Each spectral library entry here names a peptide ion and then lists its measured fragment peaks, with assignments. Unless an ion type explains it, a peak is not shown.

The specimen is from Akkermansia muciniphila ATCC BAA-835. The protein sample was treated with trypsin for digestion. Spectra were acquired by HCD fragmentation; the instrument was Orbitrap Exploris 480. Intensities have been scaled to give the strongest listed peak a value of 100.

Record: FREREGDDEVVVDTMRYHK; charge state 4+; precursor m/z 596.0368
110.07	37	Imm-H
120.08	19	Imm-F
129.10	53	y1-18
130.09	17	y1-17
136.08	17	Imm-Y
147.11	18	y1
409.21	13	y6-18^2
418.22	20	y6^2
445.71	23	b7^2
503.22	35	b8^2
525.27	7	y8^2
567.74	34	b9^2
591.54	95	precursor-18^4
591.79	100	precursor-17^4
617.28	44	b10^2
645.64	14	b16^3
666.81	35	b11^2
699.99	12	b17^3
716.35	9	b12^2
745.68	49	b18^3
773.86	44	b13^2
835.43	7	y6
950.44	18	y7
1049.52	9	y8
Certainty: 99%

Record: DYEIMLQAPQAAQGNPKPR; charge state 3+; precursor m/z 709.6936
101.07	17	Imm-Q
104.05	4	Imm-M
136.08	10	Imm-Y
200.10	6	internal QA
215.14	10	internal EI-28
217.14	12	internal IM-28
226.12	12	internal PQ
242.15	12	internal LQ
243.13	6	internal EI
245.13	10	internal IM
251.10	87	a2
272.17	13	y2
279.10	54	b2
293.11	6	internal YE
297.16	9	internal QAP
313.19	7	internal LQA
368.19	6	internal APQA
373.19	16	internal MLQ
380.14	4	a3
408.14	84	b3
444.23	10	internal MLQA
496.25	4	internal PQAAQ
497.32	15	y4
521.22	23	b4
525.28	5	y10-17^2
533.79	4	y10^2
573.81	6	y11-17^2
582.32	100	y11^2
609.33	4	y12-17^2
611.36	4	y5
617.84	47	y12^2
652.26	9	b5
668.39	17	y6
673.35	24	y13-17^2
681.86	24	y13^2
738.41	30	y14^2
795.42	5	y15-17^2
796.44	19	y7
803.93	36	y15^2
860.47	17	y16^2
867.48	23	y8
924.99	6	y17^2
925.49	8	y17^2 M+1
938.52	24	y9
1066.58	9	y10
1163.63	77	y11
1234.66	19	y12
1362.73	5	y13
Certainty: 99%

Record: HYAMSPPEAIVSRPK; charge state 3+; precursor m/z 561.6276
104.05	8	Imm-M
110.07	100	Imm-H
129.10	30	y1-18
136.08	12	Imm-Y
147.11	7	y1
273.13	6	a2
301.13	9	b2
324.16	5	internal PPE
335.14	5	b6-18^2
344.15	9	b6^2
487.30	19	y4
547.32	15	y10^2
555.62	7	precursor-18^3
555.95	15	precursor-17^3
572.23	23	b5-18
586.37	34	y5
590.24	29	b5
699.45	16	y6
764.90	8	y14-17^2
770.49	20	y7
773.41	99	y14^2
899.53	13	y8
913.38	7	b8
984.42	11	b9
996.58	16	y9
Certainty: 99%

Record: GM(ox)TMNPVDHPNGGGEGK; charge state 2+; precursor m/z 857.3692
129.10	14	y1-18
147.11	6	y1
204.13	21	y2
205.06	20	b2
233.09	5	internal TM
242.11	10	b3-64
288.10	17	b3-18
306.11	43	b3
347.14	12	internal TMN
419.14	10	b4-18
437.15	8	b4
504.24	13	y6
533.18	10	b5-18
534.17	6	b5-17
551.19	9	b5
582.27	21	y12^2
618.28	9	y7
639.30	13	y13^2
715.34	83	y8
747.32	8	b7
755.34	13	y15^2
755.84	14	y15^2 M+1
825.37	55	precursor-64^2
825.87	69	precursor-64^2 M+1
834.39	10	y9-18
835.37	6	y9-17
848.36	9	precursor-18^2
852.40	37	y9
935.40	8	b9-64
967.42	25	y10
999.40	13	b9
1145.54	10	y12-18
1146.53	14	y12-17
1163.54	100	y12
1260.56	10	y13-17
1277.59	34	y13
Certainty: 99%

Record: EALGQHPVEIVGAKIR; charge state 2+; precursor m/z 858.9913
101.07	1	Imm-Q
110.07	7	Imm-H
175.12	7	y1
201.09	3	b2
235.12	2	internal HP
296.16	2	b3-18
299.17	2	internal LGQ
314.17	2	b3
323.15	3	internal GQH
353.18	2	b4-18
370.21	2	internal ALGQ
371.19	1	b4
416.30	2	y3
436.23	2	internal LGQH
499.25	5	b5
541.34	5	y10^2
544.36	6	y5
600.87	8	y11-18^2
608.32	15	a6
609.87	20	y11^2
618.30	8	b6-18
619.29	2	b6-17
636.31	29	b6
643.42	5	y6
665.39	1	y12-17^2
673.90	2	y12^2
702.41	13	y13^2
733.37	1	b7
756.51	6	y7
758.95	11	y14^2
794.47	6	y15^2
832.44	3	b8
849.99	62	precursor-18^2
885.56	7	y8
961.48	4	b9
984.62	5	y9
1064.65	4	y10-17
1074.57	3	b10
1081.67	100	y10
1173.63	3	b11
1218.73	17	y11
1230.65	1	b12
1403.83	3	y13
Certainty: 99%